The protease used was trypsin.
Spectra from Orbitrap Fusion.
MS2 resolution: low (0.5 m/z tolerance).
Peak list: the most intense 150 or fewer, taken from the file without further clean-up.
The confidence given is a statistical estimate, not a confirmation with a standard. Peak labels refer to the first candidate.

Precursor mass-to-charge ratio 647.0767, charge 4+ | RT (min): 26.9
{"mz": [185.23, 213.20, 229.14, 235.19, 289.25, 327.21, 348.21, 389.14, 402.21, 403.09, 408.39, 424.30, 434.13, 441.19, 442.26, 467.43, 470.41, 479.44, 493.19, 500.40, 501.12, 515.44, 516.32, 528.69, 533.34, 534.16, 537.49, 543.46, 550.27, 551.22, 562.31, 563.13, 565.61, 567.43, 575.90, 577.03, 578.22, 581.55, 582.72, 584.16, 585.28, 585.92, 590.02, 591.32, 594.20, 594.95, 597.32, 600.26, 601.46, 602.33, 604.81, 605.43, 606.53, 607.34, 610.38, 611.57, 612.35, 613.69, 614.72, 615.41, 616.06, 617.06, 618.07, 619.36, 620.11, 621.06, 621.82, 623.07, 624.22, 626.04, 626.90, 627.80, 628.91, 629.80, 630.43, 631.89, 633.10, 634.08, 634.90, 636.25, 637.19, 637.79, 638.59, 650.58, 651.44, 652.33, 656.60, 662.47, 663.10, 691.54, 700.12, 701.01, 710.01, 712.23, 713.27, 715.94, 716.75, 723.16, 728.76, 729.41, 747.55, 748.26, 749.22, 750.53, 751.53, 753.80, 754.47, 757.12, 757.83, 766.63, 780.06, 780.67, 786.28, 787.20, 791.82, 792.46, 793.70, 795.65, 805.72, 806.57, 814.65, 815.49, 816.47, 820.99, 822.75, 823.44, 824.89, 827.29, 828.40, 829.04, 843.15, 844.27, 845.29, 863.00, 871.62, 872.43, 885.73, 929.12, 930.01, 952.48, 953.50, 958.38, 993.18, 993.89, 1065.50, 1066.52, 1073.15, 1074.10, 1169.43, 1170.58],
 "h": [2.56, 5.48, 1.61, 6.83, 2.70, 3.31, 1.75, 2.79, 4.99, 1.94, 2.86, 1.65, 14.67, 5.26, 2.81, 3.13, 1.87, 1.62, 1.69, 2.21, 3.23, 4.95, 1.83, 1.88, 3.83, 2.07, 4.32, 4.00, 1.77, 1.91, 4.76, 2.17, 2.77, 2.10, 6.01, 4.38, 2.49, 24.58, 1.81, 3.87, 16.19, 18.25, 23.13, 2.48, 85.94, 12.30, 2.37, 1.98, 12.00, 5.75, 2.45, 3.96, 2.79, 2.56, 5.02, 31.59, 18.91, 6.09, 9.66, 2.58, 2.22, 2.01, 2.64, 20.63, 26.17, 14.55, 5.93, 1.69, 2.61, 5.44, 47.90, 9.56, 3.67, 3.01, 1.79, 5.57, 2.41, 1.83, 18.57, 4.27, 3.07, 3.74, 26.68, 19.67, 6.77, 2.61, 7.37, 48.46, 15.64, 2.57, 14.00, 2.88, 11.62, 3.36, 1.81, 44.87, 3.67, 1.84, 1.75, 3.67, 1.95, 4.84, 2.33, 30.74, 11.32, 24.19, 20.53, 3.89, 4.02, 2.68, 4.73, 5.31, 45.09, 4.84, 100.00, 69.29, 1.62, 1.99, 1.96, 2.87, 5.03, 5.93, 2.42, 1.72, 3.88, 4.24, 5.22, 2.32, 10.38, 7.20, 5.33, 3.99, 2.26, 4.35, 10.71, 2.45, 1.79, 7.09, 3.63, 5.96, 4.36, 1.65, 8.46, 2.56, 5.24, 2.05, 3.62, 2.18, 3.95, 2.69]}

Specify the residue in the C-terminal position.
Arginine, written R.

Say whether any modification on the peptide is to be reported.
Yes: carbamidomethylation on C5.

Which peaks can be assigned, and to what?
y3 +GGR 289.25
y4 +L 402.21
y5 +L 515.44
y7 +YH 815.49
y8 +H 952.48
y9 +L 1065.50
y11++ +PH 650.58
y12++ +V 700.12
y13++ +T 750.53
y16++ +GGQ 871.62
y16+++ 581.55
y19++ +GAD 993.18
y19+++ 662.47
y20+++ +C[Carbamidomethyl] 715.94
y21+++ +N 753.80
y22+++ +N 791.82
b2 +LV 213.20
b3 +N 327.21
b4 +N 441.19
b5 +C[Carbamidomethyl] 601.46
b7 +GA 729.41
b12++ 594.20
b13-H2O++ 634.90
b12-H2O++ or b17-H2O+++ 585.28
y5 13C 516.32
b5 13C 602.33
y7 13C 816.47
y8 13C 953.50
y9 13C 1066.52

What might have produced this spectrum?
1) LVNNC[Carbamidomethyl]GADGGQTVPHLHYHLLGGR | 99%

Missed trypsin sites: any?
No, none.

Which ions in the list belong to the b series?
b2, b3, b4, b5, b7 and b12.